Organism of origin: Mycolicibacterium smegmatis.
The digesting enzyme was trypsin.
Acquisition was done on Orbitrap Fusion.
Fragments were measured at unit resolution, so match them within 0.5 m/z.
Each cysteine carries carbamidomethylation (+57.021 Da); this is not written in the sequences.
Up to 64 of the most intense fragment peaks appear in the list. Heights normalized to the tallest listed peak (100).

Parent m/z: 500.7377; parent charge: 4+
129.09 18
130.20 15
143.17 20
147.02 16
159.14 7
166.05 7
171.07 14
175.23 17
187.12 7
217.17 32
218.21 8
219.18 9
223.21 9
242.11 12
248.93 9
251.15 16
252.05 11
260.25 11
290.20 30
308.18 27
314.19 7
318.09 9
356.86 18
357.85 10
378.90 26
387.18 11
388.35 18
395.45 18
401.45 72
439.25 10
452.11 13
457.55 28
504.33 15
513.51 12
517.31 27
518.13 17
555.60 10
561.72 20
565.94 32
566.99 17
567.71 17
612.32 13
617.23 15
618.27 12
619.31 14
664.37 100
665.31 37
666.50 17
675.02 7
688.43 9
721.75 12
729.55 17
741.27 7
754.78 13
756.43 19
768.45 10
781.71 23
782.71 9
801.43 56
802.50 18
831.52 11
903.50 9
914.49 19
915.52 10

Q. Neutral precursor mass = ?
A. That works out to 1998.922 Da: (m/z − 1.00728) × 4.

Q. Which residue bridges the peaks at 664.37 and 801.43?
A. Gap: 137.06 | Match: histidine (H) | Residue mass: 137.06

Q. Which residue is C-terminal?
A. That is arginine (R).

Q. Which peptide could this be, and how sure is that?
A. {"MGLHSQDTSELHFENVR": "99%"}

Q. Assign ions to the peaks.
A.
664.37: y5
401.45: y6(2+)
801.43: y6
665.31: y5 iso1
565.94: y9(2+)
517.31: y4
781.71: y13(2+)
914.49: y7
388.35: y3
802.50: y6 iso1
175.23: y1
171.07: b2-18
439.25: b4
915.52: y7 iso1
741.27: a7